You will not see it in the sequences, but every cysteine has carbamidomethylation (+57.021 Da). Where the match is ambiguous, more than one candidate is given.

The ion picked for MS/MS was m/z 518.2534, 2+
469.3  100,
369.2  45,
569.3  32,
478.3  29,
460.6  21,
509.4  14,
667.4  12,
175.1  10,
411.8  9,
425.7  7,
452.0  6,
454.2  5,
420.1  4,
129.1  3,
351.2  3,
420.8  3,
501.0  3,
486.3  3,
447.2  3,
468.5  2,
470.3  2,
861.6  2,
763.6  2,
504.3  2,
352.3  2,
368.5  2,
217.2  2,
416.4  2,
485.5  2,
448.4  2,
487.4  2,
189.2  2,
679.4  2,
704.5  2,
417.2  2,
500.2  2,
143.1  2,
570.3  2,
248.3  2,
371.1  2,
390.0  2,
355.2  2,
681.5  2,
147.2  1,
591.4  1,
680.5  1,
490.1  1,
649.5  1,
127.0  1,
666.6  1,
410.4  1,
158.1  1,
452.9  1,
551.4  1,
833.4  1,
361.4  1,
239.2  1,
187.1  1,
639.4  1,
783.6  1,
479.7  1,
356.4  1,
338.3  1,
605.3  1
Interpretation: DTLRT[Phospho]PPR (confident)
Mods: phosphorylation on T5
Theoretical neutral mass: 1034.4910 Da
Precursor mass error: +1.2 ppm
Share of listed intensity explained: 66%
Bond coverage: 5 of 7
Protein match: Serine/arginine repetitive matrix protein 2 (SRRM2, Q9UQ35)
Precursor neutral mass: 1034.492 Da
Ion assignments: y1 175.1, y3 369.2, y7²⁺ 460.6, b2 217.2, b4 486.3, b5 667.4, y3-H2O 351.2, y7-H3PO4²⁺ 411.8, b5-H3PO4 569.3, b7-H3PO4 763.6, parent-H3PO4²⁺ 469.3, parent-H2O²⁺ 509.4, b5-H3PO4 13C 570.3

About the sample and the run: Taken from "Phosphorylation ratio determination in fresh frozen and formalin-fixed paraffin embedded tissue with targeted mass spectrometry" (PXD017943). This sample is of Homo sapiens origin. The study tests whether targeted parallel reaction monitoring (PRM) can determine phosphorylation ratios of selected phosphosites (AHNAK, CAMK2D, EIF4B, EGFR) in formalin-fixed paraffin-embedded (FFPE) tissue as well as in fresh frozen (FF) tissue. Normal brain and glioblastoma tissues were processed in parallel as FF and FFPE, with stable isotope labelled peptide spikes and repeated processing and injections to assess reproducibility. Conditions of this sample: material: formalin-fixed paraffin-embedded brain tissue; clinical group: glioblastoma multiforme. The instrument was Orbitrap Fusion Lumos. Expect fragment mass errors of up to 0.5 m/z.